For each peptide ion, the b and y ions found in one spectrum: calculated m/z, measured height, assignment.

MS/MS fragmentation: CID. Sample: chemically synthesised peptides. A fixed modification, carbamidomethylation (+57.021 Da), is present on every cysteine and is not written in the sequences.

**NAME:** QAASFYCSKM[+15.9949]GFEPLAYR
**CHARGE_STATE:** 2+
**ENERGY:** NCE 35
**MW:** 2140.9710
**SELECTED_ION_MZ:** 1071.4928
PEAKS
mz[338.18]=31 = y2
mz[409.22]=125 = y3
mz[522.30]=31 = y4
mz[619.36]=1000 = y5
mz[624.26]=31 = b11++
mz[657.83]=31 = y11++
mz[668.30]=62 = b6
mz[737.84]=94 = y12++
mz[748.40]=312 = y6
mz[819.38]=94 = y13++
mz[828.33]=62 = b7
mz[892.91]=94 = y14++
mz[895.47]=94 = y7
mz[936.43]=188 = y15++
mz[952.49]=469 = y8
mz[971.94]=219 = y16++
mz[984.44]=31 = b17++
mz[1007.46]=188 = y17++
mz[1043.46]=94 = b9
mz[1099.52]=281 = y9
mz[1190.50]=62 = b10
mz[1227.62]=94 = y10
mz[1314.65]=156 = y11
mz[1394.59]=62 = b12
mz[1474.68]=156 = y12
mz[1523.63]=125 = b13
mz[1637.75]=94 = y13
mz[1967.87]=31 = b17

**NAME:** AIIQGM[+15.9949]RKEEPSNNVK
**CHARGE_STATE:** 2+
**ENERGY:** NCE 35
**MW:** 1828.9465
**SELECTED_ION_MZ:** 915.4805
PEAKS
mz[658.35]=1000 = y6
mz[787.39]=625 = y7
mz[792.89]=250 = b14++
mz[823.42]=125 = y14++
mz[842.43]=500 = b15++
mz[1043.57]=375 = b9
mz[1044.53]=250 = y9
mz[1172.61]=1000 = b10

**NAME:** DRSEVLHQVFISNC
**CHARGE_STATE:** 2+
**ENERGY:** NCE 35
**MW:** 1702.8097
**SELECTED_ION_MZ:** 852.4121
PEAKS
mz[272.14]=43 = b2
mz[293.09]=152 = y2
mz[359.17]=43 = b3
mz[380.12]=413 = y3
mz[419.21]=43 = b7++
mz[483.24]=370 = b8++
mz[488.21]=217 = b4
mz[493.21]=174 = y4
mz[532.78]=152 = b9++
mz[559.28]=109 = y9++
mz[587.28]=348 = b5
mz[606.31]=587 = b10++
mz[608.81]=130 = y10++
mz[640.28]=391 = y5
mz[662.85]=413 = b11++
mz[673.33]=174 = y11++
mz[700.36]=587 = b6
mz[706.37]=261 = b12++
mz[716.85]=152 = y12++
mz[739.34]=304 = y6
mz[763.39]=413 = b13++
mz[794.90]=435 = y13++
mz[837.42]=1000 = b7
mz[867.40]=87 = y7
mz[965.48]=391 = b8
mz[1004.46]=239 = y8
mz[1064.55]=630 = b9
mz[1117.55]=109 = y9
mz[1211.62]=196 = b10
mz[1216.61]=196 = y10
mz[1324.70]=217 = b11
mz[1411.73]=22 = b12

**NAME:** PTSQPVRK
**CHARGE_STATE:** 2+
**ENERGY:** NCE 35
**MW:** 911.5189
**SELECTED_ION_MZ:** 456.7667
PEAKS
mz[147.11]=20 = y1
mz[199.11]=240 = b2
mz[250.17]=20 = y4++
mz[286.14]=40 = b3
mz[303.21]=130 = y2
mz[357.72]=190 = y6++
mz[383.71]=170 = b7++
mz[402.28]=30 = y3
mz[408.24]=250 = y7++
mz[414.20]=250 = b4
mz[499.34]=1000 = y4
mz[511.25]=40 = b5
mz[610.32]=50 = b6
mz[627.39]=160 = y5
mz[714.43]=750 = y6
mz[766.42]=60 = b7
mz[815.47]=190 = y7

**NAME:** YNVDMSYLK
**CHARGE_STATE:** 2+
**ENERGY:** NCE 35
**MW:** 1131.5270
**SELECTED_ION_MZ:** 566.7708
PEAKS
mz[260.20]=30 = y2
mz[278.11]=560 = b2
mz[377.18]=150 = b3
mz[423.26]=60 = y3
mz[428.22]=40 = y7++
mz[485.24]=10 = y8++
mz[492.21]=100 = b4
mz[510.29]=280 = y4
mz[623.25]=40 = b5
mz[641.33]=250 = y5
mz[710.28]=20 = b6
mz[756.36]=740 = y6
mz[855.43]=1000 = y7
mz[873.34]=10 = b7
mz[969.47]=160 = y8
mz[986.43]=40 = b8

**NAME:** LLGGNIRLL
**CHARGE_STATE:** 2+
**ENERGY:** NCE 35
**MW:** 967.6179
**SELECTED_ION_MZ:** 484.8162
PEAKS
mz[227.18]=270 = b2
mz[245.19]=70 = y2
mz[284.20]=30 = b3
mz[362.73]=70 = b7++
mz[371.73]=40 = y7++
mz[419.27]=530 = b8++
mz[428.27]=120 = y8++
mz[455.26]=50 = b5
mz[514.37]=10 = y4
mz[628.41]=20 = y5
mz[685.44]=40 = y6
mz[724.45]=210 = b7
mz[742.46]=1000 = y7
mz[837.53]=130 = b8
mz[855.54]=30 = y8